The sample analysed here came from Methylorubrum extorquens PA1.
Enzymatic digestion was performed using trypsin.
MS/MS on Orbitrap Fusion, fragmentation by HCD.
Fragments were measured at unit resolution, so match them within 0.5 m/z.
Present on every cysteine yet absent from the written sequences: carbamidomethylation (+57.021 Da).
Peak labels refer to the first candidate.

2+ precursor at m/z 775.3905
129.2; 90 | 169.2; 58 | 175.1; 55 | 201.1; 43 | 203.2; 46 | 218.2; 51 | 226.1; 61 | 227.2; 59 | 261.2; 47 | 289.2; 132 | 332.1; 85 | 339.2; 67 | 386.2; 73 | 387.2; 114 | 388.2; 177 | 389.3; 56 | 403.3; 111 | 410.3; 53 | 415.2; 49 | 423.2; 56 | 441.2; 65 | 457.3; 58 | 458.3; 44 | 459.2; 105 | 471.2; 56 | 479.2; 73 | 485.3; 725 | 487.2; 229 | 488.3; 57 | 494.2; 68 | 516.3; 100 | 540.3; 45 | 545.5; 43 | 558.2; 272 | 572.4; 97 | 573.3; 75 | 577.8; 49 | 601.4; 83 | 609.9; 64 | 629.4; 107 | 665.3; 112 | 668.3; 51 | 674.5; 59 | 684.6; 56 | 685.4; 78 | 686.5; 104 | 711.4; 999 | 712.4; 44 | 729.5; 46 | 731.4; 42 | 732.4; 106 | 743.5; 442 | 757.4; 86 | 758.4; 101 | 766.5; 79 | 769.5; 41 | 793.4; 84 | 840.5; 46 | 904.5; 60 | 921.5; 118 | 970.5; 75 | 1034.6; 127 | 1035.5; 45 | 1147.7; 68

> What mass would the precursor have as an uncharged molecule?
The m/z less the proton mass (1.00728), all multiplied by 2, is 1548.766 Da.

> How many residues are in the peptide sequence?
15 residues long.

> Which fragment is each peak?
- 261.2: y3 +GGK
- 479.2: y5 +AM[Oxidation]
- 665.3: y7 +AD
- 793.4: y8 +K
- 921.5: y9 +Q
- 1034.6: y10 +I
- 1147.7: y11 +L
- 609.9: y12++ +A
- 203.2: b2 +MA
- 332.1: b3 +E
- 403.3: b4 +A
- 516.3: b5 +L
- 629.4: b6 +I
- 757.4: b7 +Q
- 129.2: y1-H2O
- 388.2: y8-H2O++
- 904.5: y9-NH3
- 175.1: a2
- 601.4: a6
- 729.5: a7
- 766.5: parent-H2O++
- 1035.5: y10 isotope

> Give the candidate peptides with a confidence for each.
* MAEALIQKADAM[Oxidation]GGK | confident, 99%

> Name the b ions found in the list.
b2, b3, b4, b5, b6 and b7.

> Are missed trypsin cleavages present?
n = 1; after K8.